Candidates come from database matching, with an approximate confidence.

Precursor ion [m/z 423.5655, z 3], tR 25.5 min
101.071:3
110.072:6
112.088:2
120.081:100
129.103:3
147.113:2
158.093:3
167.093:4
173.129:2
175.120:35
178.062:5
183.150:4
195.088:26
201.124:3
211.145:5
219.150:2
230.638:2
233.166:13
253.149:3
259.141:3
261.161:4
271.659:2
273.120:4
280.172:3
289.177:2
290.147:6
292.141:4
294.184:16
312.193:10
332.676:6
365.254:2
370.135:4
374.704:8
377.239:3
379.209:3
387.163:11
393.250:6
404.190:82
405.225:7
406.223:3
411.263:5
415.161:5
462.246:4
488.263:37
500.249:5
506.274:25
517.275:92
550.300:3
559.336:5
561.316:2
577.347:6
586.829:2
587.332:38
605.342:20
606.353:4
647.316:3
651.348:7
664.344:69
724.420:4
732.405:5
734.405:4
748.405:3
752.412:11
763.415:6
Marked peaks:
175.12 → y1
290.15 → y2
404.19 → y3
517.28 → y4
259.14 → y4^2+
664.34 → y5
332.68 → y5^2+
763.42 → y6
195.09 → b2
292.14 → b3
405.23 → b4
506.27 → b5
605.34 → b6
752.41 → b7
158.09 → y1-NH3
273.12 → y2-NH3
387.16 → y3-NH3
500.25 → y4-NH3
647.32 → y5-NH3
488.26 → b5-H2O
587.33 → b6-H2O
734.41 → b7-H2O
167.09 → a2
577.35 → a6
724.42 → a7
173.13 → internal-TV-CO
183.15 → internal-PL-CO
201.12 → internal-TV
211.15 → internal-PL
233.17 → internal-FL-CO
261.16 → internal-FL
294.18 → internal-PLT-H2O
312.19 → internal-PLT
411.26 → internal-PLTV
110.07 → immonium H
112.09 → immonium R-NH3
120.08 → immonium F
Plausible peptides:
#1 GHPLTVFLNDR: firm
Mods: none | Chemical formula: C57H89N17O16 | Monoisotopic mass: 1267.6673 Da | Precursor error: +5.8 ppm | Explained intensity: 88% | Bonds covered: 9 of 10 | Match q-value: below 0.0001 | Order taken from the database: G1-H2

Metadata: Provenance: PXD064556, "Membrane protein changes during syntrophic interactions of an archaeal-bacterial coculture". The study covers Nitratidesulfovibrio vulgaris str. Hildenborough and Methanococcus maripaludis S2. Conditions of this sample: material: whole cells; medium: CCMA medium, anaerobic, 37 °C; time: stationary phase. The sample was digested using trypsin. Mass spectrometer: Orbitrap Exploris 480. Fragmentation method: HCD.